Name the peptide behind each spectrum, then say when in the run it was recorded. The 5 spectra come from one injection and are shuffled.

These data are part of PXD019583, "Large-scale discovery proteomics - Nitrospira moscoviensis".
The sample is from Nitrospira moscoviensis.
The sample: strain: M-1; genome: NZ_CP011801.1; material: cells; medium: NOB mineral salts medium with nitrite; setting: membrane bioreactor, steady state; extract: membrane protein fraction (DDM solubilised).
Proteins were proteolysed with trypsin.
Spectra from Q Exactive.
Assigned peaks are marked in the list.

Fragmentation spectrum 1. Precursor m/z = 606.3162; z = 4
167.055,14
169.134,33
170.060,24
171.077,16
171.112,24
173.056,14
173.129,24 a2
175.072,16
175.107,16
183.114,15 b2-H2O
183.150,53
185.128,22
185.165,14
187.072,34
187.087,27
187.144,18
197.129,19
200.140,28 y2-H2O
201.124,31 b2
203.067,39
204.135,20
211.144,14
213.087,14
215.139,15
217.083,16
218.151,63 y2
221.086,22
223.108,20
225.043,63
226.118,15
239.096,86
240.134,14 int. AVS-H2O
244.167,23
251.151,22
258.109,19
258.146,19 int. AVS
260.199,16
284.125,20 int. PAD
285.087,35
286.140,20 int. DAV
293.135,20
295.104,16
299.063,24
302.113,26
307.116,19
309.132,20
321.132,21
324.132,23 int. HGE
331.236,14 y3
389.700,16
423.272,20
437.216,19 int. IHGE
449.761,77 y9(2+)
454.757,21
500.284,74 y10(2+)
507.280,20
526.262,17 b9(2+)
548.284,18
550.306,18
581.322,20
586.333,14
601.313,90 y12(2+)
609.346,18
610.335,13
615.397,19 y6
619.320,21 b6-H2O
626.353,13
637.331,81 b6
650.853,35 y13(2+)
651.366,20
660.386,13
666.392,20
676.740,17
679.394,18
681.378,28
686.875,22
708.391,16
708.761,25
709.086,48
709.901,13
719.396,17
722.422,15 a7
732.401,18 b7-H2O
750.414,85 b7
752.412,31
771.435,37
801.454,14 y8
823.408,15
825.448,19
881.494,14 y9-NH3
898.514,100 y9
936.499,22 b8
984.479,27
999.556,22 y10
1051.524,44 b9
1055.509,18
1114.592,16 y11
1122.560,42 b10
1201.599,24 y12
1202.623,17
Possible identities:
1. LSIHGELWDAVSDTPADRGALAK	99%
Retention time: 28.2 min

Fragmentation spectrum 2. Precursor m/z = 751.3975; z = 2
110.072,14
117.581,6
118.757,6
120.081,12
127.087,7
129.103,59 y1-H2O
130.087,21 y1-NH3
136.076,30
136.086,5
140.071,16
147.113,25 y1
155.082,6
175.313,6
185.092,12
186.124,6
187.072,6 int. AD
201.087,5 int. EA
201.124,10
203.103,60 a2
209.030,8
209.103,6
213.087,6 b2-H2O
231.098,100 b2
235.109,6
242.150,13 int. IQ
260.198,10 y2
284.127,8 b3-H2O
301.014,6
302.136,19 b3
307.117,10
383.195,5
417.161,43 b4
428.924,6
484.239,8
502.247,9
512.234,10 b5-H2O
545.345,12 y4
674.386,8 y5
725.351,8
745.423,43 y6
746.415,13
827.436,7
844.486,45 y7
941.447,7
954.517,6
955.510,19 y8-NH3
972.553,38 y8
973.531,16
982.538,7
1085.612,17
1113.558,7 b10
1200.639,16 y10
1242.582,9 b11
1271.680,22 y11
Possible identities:
1. TEADIQVAERELK	99%
Retention time: 19.5 min

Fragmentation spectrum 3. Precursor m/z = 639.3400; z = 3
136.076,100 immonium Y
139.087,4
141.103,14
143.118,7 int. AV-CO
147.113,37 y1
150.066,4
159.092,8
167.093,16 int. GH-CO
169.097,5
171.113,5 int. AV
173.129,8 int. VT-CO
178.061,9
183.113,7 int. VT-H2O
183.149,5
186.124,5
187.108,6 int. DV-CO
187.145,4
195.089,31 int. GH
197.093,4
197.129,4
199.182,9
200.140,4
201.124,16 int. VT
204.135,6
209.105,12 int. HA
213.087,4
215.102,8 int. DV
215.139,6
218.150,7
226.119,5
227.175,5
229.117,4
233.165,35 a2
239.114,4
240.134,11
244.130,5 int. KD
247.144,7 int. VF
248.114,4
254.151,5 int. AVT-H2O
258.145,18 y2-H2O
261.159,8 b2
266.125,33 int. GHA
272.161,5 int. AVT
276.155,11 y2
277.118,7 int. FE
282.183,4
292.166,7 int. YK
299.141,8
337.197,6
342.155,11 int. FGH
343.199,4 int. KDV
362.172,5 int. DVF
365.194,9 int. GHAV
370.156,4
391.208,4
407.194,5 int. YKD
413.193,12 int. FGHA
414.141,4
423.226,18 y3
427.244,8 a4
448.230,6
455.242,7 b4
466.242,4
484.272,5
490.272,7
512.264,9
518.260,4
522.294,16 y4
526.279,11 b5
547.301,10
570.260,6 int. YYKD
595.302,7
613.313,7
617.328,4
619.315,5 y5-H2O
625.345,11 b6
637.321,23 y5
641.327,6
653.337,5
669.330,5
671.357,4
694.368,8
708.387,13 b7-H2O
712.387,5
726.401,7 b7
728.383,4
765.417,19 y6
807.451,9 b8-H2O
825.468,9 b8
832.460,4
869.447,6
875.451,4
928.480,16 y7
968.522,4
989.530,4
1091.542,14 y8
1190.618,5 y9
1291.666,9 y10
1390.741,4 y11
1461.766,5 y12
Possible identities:
1. IFGHAVTVYYKDVFEK	99%
Retention time: 27.4 min

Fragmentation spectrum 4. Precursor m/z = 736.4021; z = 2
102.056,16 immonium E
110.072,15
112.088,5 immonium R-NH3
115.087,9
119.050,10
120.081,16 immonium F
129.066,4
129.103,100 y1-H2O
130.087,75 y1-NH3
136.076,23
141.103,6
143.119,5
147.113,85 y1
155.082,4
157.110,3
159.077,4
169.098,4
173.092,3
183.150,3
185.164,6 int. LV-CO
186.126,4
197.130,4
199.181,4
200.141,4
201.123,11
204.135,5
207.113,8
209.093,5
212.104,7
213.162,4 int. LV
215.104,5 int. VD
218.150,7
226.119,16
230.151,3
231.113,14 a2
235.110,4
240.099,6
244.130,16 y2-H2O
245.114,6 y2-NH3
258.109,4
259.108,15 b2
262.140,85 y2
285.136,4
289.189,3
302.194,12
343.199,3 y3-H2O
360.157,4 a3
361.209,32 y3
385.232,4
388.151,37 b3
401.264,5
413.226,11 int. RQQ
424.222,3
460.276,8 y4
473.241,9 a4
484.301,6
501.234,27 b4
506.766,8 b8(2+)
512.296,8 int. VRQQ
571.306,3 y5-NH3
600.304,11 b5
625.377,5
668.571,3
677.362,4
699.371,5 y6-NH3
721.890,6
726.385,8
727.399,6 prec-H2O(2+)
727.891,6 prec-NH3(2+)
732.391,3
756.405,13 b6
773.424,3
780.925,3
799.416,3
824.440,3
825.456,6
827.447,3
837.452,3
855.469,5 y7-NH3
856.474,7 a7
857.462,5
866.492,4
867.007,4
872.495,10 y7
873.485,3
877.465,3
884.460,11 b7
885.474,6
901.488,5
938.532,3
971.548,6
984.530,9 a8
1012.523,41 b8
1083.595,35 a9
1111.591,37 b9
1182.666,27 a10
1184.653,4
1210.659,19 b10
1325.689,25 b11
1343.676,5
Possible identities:
1. [-17.0265]-QFELVRQQVVDK	99%
Retention time: 27.1 min

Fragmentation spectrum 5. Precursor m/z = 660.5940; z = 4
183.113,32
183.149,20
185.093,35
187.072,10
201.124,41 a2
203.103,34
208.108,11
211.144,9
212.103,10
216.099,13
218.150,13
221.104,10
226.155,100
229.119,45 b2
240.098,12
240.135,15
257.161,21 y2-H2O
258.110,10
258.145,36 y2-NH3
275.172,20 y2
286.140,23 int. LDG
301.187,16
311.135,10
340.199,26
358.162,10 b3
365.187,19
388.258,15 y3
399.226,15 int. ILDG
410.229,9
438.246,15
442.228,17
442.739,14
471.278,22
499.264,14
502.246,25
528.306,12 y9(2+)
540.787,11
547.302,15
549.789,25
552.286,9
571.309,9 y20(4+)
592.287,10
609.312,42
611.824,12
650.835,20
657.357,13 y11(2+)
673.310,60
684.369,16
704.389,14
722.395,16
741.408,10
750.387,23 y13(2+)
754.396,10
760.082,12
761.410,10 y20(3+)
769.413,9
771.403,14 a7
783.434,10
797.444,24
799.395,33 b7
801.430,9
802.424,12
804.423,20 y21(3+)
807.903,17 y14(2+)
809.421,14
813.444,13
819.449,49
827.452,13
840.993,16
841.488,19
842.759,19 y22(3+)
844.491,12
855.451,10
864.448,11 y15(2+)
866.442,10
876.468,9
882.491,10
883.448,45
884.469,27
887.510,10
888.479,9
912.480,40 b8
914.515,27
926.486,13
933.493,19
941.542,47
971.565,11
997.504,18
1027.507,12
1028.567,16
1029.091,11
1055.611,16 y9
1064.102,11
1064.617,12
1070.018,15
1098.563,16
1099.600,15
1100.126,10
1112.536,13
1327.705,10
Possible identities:
1. LDEVDRAILDGEEEGFARVHIQK	99%
Retention time: 30.4 min